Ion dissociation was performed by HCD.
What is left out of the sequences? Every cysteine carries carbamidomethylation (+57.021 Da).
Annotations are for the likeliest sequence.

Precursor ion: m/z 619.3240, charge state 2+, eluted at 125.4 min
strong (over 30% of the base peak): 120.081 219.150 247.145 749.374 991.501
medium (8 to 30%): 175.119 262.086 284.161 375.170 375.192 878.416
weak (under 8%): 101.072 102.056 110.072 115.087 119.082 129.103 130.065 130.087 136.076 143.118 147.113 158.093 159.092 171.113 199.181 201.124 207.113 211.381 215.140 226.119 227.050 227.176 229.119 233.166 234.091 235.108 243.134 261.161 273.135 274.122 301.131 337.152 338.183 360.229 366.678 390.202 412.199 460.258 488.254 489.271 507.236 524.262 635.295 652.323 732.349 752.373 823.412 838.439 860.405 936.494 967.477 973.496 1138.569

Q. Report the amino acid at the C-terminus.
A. Arginine, i.e. R.

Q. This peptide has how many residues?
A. Number of residues: 9.

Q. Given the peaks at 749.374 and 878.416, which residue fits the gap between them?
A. Between the peaks lies a gap of 129.042, matching glutamate (E), for which the residue mass is 129.043.

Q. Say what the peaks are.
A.
m/z 175.119: y1
m/z 338.183: y2
m/z 524.262: y3
m/z 652.323: y4
m/z 749.374: y5
m/z 375.192: y5^2+
m/z 878.416: y6
m/z 991.501: y7
m/z 1138.569: y8
m/z 247.145: b2
m/z 360.229: b3
m/z 489.271: b4
m/z 158.093: y1-NH3
m/z 507.236: y3-NH3
m/z 635.295: y4-NH3
m/z 732.349: y5-NH3
m/z 366.678: y5-NH3^2+
m/z 860.405: y6-H2O
m/z 973.496: y7-H2O
m/z 219.150: a2
m/z 215.140: LE-CO internal
m/z 226.119: PQ internal
m/z 233.166: FL-CO internal
m/z 243.134: LE internal
m/z 261.161: FL internal
m/z 390.202: FLE internal
m/z 412.199: PQW internal
m/z 101.072: Imm-Q
m/z 102.056: Imm-E
m/z 120.081: Imm-F
m/z 136.076: Imm-Y
m/z 159.092: Imm-W

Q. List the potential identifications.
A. VFLEPQWYR
Confidence in the match: confident, 99%

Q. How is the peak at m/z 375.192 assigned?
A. The signal at m/z 375.192 corresponds to y5^2+, namely the last 5 residues (PQWYR), charge 2+.

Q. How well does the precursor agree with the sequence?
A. The m/z calculates to 619.3218, so the error is +3.5 ppm.

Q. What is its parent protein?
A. Low affinity immunoglobulin gamma Fc region receptor III-A (FCGR3A, P08637), residues 28 to 36.